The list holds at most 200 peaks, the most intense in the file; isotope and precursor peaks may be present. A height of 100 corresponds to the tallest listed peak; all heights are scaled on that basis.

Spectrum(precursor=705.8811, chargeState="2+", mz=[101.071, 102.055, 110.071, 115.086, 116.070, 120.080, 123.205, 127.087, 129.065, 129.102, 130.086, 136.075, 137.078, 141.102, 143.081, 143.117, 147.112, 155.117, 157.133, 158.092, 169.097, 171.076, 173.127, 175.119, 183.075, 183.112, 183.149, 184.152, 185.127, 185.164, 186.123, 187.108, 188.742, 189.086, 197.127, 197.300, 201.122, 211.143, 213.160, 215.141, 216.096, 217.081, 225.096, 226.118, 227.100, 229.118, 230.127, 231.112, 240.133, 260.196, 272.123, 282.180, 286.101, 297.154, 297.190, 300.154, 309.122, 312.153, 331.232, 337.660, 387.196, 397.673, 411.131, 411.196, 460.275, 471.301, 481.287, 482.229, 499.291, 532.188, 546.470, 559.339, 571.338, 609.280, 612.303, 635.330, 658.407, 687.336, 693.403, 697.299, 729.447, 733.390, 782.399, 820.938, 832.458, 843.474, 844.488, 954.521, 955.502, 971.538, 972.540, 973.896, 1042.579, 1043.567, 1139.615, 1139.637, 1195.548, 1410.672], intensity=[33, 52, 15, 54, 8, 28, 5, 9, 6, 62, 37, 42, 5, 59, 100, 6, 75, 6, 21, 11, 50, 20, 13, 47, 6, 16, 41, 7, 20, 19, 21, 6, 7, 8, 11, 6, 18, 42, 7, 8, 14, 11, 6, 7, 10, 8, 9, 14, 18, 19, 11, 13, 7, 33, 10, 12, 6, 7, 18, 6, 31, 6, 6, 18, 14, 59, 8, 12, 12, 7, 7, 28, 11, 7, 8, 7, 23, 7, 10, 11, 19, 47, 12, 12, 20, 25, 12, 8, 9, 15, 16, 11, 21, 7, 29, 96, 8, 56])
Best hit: AAEPAQNAVVEAIK (near certain)
Modifications: none; Elemental formula: C61H103N17O21; Precursor mass error: -2.7 ppm; Intensity explained: 37%; Measured neutral mass: 1409.748 Da
Fragment annotation:
Imm-Q	101.07
Imm-E	102.06
a2	115.09
y1-18	129.10
y1-17	130.09
b2	143.08
y1	147.11
y2	260.20
b3	272.12
PAQ internal	297.15
VEA internal	300.15
y3	331.23
PAQN internal	411.20
y4	460.28
y5	559.34
y6	658.41
y7	729.45
y9-17	954.52
y10	1042.58
y11	1139.64

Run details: Enzyme: trypsin. The peptides were measured on Q Exactive. Processing: isotope clusters collapsed and converted to charge 1; other peaks left as measured.